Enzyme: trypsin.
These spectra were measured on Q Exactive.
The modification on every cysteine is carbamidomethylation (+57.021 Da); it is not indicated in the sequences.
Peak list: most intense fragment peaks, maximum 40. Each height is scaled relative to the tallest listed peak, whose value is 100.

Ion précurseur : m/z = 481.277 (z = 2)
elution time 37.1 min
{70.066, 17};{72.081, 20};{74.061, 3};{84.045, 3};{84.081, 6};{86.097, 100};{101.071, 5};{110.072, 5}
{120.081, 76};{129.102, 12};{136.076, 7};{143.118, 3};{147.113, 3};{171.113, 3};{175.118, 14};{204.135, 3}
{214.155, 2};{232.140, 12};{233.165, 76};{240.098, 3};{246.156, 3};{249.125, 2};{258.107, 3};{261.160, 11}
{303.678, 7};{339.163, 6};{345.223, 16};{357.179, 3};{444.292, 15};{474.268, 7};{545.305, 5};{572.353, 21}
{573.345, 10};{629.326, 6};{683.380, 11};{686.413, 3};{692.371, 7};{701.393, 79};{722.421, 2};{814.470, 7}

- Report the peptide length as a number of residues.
  Residues: 8.

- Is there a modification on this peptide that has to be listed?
  No modification to report.

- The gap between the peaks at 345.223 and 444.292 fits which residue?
  gap=99.069; residue=valine (V); residue mass=99.068

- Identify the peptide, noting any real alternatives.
  #1 FIEQVLGR: 0.99

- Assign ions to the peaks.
    72.08 imm. V
  84.05 imm. E-H2O
  86.10 imm. L/I
  101.07 imm. Q
  120.08 imm. F
  143.12 LG-CO internal
  171.11 LG internal
  175.12 y1
  232.14 y2
  233.17 a2
  240.10 EQ-H2O internal
  258.11 EQ internal
  261.16 b2
  339.16 EQV-H2O internal
  345.22 y3
  357.18 EQV internal
  444.29 y4
  572.35 y5
  683.38 y6-H2O
  701.39 y6
  814.47 y7

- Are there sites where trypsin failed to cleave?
  No.

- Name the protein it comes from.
  Malic enzyme (maeB_1, A0AAE8T5B2, Burkholderia cepacia), residues 565 to 572 (shared; other genes: 15).

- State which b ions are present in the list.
  b2.

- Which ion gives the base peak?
  For m/z 86.097, the assignment is imm. L/I: the immonium ion of leucine or isoleucine.